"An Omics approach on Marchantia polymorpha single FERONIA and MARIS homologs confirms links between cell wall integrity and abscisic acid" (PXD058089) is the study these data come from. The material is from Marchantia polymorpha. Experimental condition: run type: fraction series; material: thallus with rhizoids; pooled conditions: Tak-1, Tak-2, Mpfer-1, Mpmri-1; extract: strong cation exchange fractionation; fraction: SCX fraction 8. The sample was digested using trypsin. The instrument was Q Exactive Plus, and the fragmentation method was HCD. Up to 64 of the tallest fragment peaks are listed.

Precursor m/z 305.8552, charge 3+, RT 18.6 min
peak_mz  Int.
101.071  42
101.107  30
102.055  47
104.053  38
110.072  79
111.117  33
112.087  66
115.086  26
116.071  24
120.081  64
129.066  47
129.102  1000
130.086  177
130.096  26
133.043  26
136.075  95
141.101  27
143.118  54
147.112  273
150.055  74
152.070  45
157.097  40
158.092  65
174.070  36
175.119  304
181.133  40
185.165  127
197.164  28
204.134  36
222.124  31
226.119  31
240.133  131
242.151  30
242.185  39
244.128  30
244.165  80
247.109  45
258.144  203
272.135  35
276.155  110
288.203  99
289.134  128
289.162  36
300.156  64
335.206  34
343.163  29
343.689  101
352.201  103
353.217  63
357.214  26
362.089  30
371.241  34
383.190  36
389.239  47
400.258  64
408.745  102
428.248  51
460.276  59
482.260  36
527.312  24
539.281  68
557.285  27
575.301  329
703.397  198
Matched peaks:
147.112: y1
276.155: y2
389.239: y3
460.276: y4
575.301: y5
703.397: y6
352.201: y6^2
408.745: y7^2
527.312: b5
129.102: y1-18
130.086: y1-17
258.144: y2-18
343.689: y6-17^2
185.165: a2
300.156: internal DAI
357.214: internal IKD
428.248: internal IKDA
101.107: immonium K
102.055: immonium E
Possible sequences:
  VIKDAIEK (confidence 0.99)
Formula: C41H74N10O13 | Observed mass: 914.544 Da | Stretches of unproven order: none